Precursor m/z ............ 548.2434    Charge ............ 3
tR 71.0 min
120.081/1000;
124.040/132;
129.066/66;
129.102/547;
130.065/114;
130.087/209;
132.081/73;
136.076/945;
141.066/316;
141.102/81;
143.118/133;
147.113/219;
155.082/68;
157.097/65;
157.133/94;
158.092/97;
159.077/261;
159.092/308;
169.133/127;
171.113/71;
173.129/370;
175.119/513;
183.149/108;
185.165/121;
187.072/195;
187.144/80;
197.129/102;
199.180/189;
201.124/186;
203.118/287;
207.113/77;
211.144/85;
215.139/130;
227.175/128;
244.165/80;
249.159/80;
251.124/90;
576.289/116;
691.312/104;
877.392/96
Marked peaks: 136.076 (imm(Y)), 175.119 (y1), 159.092 (imm(W)), 159.077 (a2), 187.072 (b2), 576.289 (y4), 691.312 (y5), 158.092 (y1-NH3), 877.392 (y6), 207.113 (y3++)
ID: GESLTDYWDYTHR (confident)
Calculated mass: 1641.7059 Da
Mass error: +1.5 ppm
Intensity explained: 34%
Backbone bonds with an ion: 6 of 12
Protein match: Adenosylhomocysteinase (ahcY, A0ABX1TY05)
Protein positions: 107-119
Measured neutral mass: 1641.708 Da
Residues whose order the peaks leave open: G1-E2, S3-Y7, T11-H12

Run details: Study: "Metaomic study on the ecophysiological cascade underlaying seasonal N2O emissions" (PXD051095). Conditions of this sample: organism: wastewater treatment plant microbial community; extract: total protein, tryptic peptides. The digesting enzyme was trypsin. Spectra were recorded on Q Exactive Plus using HCD fragmentation.